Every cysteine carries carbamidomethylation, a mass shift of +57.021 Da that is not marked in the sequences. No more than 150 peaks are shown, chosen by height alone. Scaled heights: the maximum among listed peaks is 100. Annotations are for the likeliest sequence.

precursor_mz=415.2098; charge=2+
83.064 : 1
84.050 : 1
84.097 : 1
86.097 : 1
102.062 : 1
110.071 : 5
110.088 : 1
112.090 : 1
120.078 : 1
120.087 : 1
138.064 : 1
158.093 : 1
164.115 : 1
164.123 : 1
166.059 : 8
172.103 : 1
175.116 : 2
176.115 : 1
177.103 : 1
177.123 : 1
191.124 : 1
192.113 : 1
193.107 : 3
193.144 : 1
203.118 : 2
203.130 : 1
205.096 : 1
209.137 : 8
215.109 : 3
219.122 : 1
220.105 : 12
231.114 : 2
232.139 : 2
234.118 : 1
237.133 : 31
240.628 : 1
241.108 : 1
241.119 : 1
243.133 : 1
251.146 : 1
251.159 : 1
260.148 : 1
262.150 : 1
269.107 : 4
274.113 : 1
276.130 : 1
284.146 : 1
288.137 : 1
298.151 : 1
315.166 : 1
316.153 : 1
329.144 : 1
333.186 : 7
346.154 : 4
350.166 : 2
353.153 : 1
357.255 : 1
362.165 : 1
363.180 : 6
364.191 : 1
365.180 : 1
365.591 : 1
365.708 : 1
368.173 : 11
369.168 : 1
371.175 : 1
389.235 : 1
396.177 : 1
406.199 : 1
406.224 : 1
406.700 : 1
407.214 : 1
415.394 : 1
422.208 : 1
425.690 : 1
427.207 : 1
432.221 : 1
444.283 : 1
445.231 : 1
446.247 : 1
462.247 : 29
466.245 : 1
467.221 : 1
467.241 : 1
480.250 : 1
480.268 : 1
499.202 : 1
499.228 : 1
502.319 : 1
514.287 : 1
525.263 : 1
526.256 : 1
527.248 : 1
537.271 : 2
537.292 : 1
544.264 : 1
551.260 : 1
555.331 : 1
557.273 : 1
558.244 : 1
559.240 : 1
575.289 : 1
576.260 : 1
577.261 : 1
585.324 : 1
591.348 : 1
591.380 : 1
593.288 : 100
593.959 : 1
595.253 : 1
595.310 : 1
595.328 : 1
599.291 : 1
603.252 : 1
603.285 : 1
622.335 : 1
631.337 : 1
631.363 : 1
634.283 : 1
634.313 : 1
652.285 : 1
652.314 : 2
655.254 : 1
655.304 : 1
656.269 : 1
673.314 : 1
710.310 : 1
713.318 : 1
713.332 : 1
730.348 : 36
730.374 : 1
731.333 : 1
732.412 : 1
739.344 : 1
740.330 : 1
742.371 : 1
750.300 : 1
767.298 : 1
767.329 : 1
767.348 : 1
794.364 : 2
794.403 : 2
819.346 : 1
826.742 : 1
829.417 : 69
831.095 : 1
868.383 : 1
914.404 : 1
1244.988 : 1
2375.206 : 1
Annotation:
| m/z | ion |
|---|---|
| 110.071 | immonium H |
| 158.093 | y_1-17 |
| 175.116 | y_1 |
| 209.137 | a_2 |
| 215.109 | y_2-17 |
| 219.122 | b_2-18 |
| 231.114 | int(MV) |
| 232.139 | y_2 |
| 237.133 | b_2 |
| 241.108 | int(HM-28) |
| 269.107 | int(HM) |
| 288.137 | int(VMG) |
| 346.154 | y_3-17 |
| 350.166 | b_3-18 |
| 363.180 | y_3 |
| 368.173 | b_3 |
| 406.199 | p-18(2+) |
| 406.700 | p-17(2+) |
| 462.247 | y_4 |
| 467.241 | b_4 |
| 576.260 | y_5-17 |
| 593.288 | y_5 |
| 655.304 | b_6 |
| 713.318 | y_6-17 |
| 730.348 | y_6 |
| 829.417 | p |
Candidate peptides:
1) VHMVMGR 0.99
Mods: none; Calculated mass: 828.4098 Da; Mass error: -5.8 ppm; Bond coverage: 6 of 6; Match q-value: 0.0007; Order not shown by the fragments: none

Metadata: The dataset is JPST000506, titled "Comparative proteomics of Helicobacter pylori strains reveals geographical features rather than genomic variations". Sample details: organism: Helicobacter pylori. Digestion was done with trypsin.